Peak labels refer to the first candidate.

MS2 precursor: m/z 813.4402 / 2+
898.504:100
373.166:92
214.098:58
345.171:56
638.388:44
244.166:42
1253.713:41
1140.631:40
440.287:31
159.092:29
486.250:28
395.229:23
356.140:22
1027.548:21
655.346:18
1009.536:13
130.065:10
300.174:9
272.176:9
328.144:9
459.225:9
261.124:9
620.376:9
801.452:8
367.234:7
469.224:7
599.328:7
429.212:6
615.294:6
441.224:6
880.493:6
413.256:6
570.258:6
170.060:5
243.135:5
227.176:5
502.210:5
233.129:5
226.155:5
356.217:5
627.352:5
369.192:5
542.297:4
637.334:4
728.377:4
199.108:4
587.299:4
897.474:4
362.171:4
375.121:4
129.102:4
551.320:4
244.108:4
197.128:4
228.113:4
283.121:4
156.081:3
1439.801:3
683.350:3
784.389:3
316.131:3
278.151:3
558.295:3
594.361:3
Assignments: 244.166 [y2]; 440.287 [y4]; 638.388 [y6]; 801.452 [y7]; 898.504 [y8]; 1027.548 [y9]; 1140.631 [y10]; 1253.713 [y11]; 1439.801 [y12]; 373.166 [b2]; 486.250 [b3]; 599.328 [b4]; 728.377 [b5]; 129.102 [y1-18]; 226.155 [y2-18]; 620.376 [y6-18]; 880.493 [y8-18]; 1009.536 [y9-18]; 345.171 [a2]; 197.128 [int PV]; 199.108 [int PT]; 227.176 [int IL]; 233.129 [int PY-28]; 243.135 [int LE]; 261.124 [int PY]; 356.217 [int ILE]; 362.171 [int YPT]; 395.229 [int PTPV]; 413.256 [int WIL]; 459.225 [int PYPT]; 542.297 [int WILE]; 655.346 [int PYPTPV]; 159.092 [W immonium]
Peptide call: WWILEPYPTPVPK (confidence 99%)
Theoretical neutral mass: 1624.8654 Da
Cleavages seen: 9 of 12
Order not fixed by the main ion series: P8-T9, P10-V11, P12-K13

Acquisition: Sample details: run type: standard. The spectra were recorded with HCD fragmentation. The sample consists of synthetic peptides.